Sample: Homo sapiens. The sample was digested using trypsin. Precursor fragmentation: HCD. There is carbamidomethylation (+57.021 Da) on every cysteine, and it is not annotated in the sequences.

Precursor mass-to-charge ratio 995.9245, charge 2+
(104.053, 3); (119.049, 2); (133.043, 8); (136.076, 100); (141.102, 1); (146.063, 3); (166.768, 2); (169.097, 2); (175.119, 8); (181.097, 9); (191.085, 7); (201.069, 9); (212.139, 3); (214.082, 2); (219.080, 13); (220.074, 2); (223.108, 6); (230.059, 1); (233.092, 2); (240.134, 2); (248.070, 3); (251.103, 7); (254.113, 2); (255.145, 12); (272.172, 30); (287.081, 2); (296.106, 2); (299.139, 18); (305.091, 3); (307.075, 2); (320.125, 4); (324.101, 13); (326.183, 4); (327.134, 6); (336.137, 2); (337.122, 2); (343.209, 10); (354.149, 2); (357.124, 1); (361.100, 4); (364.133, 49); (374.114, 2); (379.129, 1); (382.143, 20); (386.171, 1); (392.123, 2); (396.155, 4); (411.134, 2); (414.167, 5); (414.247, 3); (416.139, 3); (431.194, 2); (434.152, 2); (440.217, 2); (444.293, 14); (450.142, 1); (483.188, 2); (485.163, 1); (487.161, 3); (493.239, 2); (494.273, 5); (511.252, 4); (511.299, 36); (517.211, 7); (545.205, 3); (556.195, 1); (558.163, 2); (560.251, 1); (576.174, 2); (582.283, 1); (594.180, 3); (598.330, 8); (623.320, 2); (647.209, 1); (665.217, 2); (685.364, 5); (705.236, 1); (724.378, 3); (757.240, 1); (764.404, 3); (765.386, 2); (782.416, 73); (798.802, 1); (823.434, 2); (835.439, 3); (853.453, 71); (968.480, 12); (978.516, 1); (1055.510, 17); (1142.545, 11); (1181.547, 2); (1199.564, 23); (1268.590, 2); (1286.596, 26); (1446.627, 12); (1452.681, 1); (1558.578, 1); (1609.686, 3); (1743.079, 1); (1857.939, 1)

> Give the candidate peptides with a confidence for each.
MSYYCSGSSDAPSSPAAPR
Estimated confidence: near certain

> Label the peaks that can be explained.
y1 = 175.119 | y2 = 272.172 | y3 = 343.209 | y4 = 414.247 | y5 = 511.299 | y6 = 598.330 | y7 = 685.364 | y8 = 782.416 | y9 = 853.453 | y10 = 968.480 | y11 = 1055.510 | y12 = 1142.545 | y13 = 1199.564 | y14 = 1286.596 | y15 = 1446.627 | y16 = 1609.686 | b2 = 219.080 | b3 = 382.143 | b4 = 545.205 | b5 = 705.236 | y2-NH3 = 255.145 | y3-NH3 = 326.183 | y5-NH3 = 494.273 | y8-H2O = 764.404 | y8-NH3 = 765.386 | y9-H2O = 835.439 | y13-H2O = 1181.547 | y14-H2O = 1268.590 | b2-H2O = 201.069 | b3-H2O = 364.133 | a2 = 191.085 | a3 = 354.149 | a4 = 517.211 | int(AP-CO) = 141.102 | int(AP) = 169.097 | int(CS-CO) = 220.074 | int(SY-CO) = 223.108 | int(CS-H2O) = 230.059 | int(SY-H2O) = 233.092 | int(PAA) = 240.134 | int(CS) = 248.070 | int(SY) = 251.103 | int(CSG-H2O) = 287.081 | int(YC-CO) = 296.106 | int(YY-CO) = 299.139 | int(CSG) = 305.091 | int(YC) = 324.101 | int(YY) = 327.134 | int(CSGS) = 392.123 | int(SYY-H2O) = 396.155 | int(YCS) = 411.134 | int(SYY) = 414.167 | int(PSSPA) = 440.217 | int(PSSPAA) = 511.252 | imm(M) = 104.053 | imm(C(cam)) = 133.043 | imm(Y) = 136.076

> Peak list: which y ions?
y1, y2, y3, y4, y5, y6, y7, y8, y9, y10, y11, y12, y13, y14, y15 and y16.

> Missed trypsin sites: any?
Count: 0.

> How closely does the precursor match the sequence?
The theoretical value, m/z 995.9171, yields a relative error of +7.4 ppm.